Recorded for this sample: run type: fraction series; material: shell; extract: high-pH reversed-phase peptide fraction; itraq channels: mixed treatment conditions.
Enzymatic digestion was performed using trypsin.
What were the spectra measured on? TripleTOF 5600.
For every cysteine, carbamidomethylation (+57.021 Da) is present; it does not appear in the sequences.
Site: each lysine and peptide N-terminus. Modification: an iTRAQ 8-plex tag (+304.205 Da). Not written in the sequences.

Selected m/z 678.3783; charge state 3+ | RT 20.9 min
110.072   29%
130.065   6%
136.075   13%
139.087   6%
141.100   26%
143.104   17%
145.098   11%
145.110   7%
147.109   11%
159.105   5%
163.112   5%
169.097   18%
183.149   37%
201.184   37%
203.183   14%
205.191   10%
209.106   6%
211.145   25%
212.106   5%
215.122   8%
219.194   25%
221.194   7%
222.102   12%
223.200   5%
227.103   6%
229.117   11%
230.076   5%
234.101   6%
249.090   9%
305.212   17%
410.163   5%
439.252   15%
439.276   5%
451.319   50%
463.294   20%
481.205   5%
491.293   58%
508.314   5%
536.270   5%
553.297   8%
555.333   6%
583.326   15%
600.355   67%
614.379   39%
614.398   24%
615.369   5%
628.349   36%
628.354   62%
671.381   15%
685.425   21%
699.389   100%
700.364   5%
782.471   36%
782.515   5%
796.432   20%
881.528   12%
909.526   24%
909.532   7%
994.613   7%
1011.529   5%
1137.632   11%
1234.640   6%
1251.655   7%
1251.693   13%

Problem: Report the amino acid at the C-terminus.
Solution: Lysine (K).

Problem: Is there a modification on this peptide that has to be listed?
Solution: None.

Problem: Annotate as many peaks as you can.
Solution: 451.319 (y1 +K); 614.379 (y2 +Y); 685.425 (y3 +A); 782.471 (y4 +P); 1011.529 (y6 +DN); 491.293 (b1 +W); 628.349 (b2 +H); 699.389 (b3 +A); 796.432 (b4 +P); 909.526 (b5 +L); 1137.632 (b7 +ID); 1251.693 (b8 +N); 1234.640 (b8-NH3); 463.294 (a1); 600.355 (a2); 671.381 (a3); 881.528 (a5); 169.097 (internal AP); 183.149 (internal PL-CO); 211.145 (internal PL); 229.117 (internal ID); 230.076 (internal DN); 439.252 (internal PLID); 553.297 (internal PLIDN); 110.072 (immonium H); 136.075 (immonium Y); 305.212 (tag ion)

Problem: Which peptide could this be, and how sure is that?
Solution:
1) WHAPLIDNPAYK | 99%

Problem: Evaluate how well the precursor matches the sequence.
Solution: Against the calculated m/z of 678.3858, the error is -11.0 ppm.

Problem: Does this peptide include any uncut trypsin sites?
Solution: None.